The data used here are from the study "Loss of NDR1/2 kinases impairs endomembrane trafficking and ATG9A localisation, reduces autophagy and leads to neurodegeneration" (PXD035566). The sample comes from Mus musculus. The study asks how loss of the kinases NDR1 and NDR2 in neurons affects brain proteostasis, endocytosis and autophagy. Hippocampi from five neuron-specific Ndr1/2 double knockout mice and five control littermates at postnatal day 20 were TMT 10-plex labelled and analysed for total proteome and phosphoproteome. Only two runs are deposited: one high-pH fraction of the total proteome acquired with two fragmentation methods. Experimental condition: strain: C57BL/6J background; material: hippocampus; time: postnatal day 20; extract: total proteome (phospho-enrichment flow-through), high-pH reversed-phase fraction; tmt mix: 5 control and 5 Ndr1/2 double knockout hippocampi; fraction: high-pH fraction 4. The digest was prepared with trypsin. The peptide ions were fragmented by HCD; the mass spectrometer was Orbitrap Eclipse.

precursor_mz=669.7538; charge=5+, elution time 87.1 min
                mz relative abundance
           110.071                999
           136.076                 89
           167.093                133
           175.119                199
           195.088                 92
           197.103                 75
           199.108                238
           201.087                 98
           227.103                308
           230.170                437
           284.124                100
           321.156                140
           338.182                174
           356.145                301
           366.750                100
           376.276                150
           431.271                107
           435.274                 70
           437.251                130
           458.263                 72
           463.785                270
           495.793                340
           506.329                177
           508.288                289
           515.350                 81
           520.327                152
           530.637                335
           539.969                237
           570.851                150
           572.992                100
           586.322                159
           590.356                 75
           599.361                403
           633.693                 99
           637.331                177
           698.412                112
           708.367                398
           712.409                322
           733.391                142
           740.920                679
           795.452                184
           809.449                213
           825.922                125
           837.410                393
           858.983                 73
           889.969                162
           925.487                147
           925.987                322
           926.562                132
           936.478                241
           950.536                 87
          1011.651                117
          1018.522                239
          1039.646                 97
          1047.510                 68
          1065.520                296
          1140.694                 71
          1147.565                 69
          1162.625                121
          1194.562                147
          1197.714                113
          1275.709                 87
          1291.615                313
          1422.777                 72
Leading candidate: [TMT6plex]-RLLEQGITGPEGHVLSHPEEVEAEAVYR
Certainty: near certain
Molecular formula: C144[13C]4H235N40[15N]O47 | Calculated mass: 3343.7364 Da | Precursor error: -1.1 ppm | Bonds covered: 20 of 27 | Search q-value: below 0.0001 | Taxon: Mus musculus
Peak labels: 110.071 (H immonium), 740.920 (b12++), 230.170 (whole tag), 599.361 (b9++), 708.367 (y6+), 837.410 (y7+), 712.409 (b11++), 1291.615 (y11+), 227.103 (internal-PE), 356.145 (internal-PEE), 1065.520 (y9+), 508.288 (y4+), 463.785 (b6++), 936.478 (y8+), 199.108 (internal-PE-CO), 539.969 (b13+++), 809.449 (b13++), 175.119 (y1+), 637.331 (y5+), 338.182 (y2+), 520.327 (b7++), 570.851 (b8++), 1194.562 (y10+), 321.156 (y2-NH3+), 167.093 (internal-GH-CO), 926.562 (b6+), 437.251 (y3+), 1011.651 (a7+), 1197.714 (b9+), 284.124 (internal-GPE), 572.992 (b14+++), 201.087 (internal-EA), 1039.646 (b7+), 195.088 (internal-GH), 136.076 (Y immonium), 950.536 (b16-NH3++), 590.356 (b9-H2O++), 858.983 (b14++), 1140.694 (b8+), 435.274 (b5++), 1047.510 (y9-H2O+)